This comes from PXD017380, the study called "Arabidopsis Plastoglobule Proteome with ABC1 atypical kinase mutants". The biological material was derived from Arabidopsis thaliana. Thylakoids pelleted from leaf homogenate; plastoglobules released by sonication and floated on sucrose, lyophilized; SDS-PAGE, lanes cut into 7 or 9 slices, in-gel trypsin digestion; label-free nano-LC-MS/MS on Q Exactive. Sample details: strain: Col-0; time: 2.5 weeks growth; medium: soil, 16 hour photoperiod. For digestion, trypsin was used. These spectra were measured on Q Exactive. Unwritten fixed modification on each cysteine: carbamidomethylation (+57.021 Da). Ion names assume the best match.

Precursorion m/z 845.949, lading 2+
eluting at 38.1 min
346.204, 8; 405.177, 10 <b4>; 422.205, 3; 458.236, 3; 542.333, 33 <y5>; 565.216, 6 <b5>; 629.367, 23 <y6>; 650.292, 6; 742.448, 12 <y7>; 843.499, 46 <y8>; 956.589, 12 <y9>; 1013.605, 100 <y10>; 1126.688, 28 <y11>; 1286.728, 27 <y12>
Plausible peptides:
  FGAECIGITLSPVQAK 0.99
PTMs: only the fixed ones
Elemental formula: C75H123N19O23S
Calculated monoisotopic mass: 1689.8760 Da
Bonds covered: 8 of 15
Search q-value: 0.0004
Observed mass: 1689.883 Da
Order taken from the database: F1-E4, P12-K16